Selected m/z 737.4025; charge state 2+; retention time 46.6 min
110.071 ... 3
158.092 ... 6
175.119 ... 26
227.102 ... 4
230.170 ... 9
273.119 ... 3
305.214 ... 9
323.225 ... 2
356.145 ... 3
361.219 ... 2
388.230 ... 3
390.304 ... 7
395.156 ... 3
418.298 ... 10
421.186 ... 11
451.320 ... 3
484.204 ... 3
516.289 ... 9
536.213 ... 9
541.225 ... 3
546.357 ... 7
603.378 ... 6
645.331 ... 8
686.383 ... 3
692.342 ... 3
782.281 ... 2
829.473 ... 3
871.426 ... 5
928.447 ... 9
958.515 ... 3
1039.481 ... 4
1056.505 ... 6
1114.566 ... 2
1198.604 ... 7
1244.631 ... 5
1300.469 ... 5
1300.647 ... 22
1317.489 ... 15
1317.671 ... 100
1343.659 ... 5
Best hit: (+304.21)-LQGPEEQAAAR [very strong]
PTMs: a TMTpro tag on the N-terminus
Matched intensity: 36%
Bond coverage: 7 of 10
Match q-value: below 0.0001
Protein match: Protein OS-9 (Os9, Q8K2C7)
Location: 313-323
Assigned peaks: {"y1-NH3": 158.09, "y1": 175.12, "cleaved tag": 305.21, "int. PEE": 356.15, "y4": 388.23, "a1": 390.30, "b1": 418.30, "int. PEEQ": 484.20, "y5": 516.29, "b2": 546.36, "b3": 603.38, "y6": 645.33, "b5": 829.47, "y8": 871.43, "y9": 928.45, "b6": 958.52, "y10-NH3": 1039.48, "y10": 1056.51}

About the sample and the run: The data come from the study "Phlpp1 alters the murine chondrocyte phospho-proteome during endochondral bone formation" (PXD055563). Sample source (organism): Mus musculus. Recorded for this sample: material: chondrocytes; extract: total protein (unenriched); fraction: 06. Proteolysis was carried out with trypsin. Analysis was carried out on Orbitrap Fusion Lumos.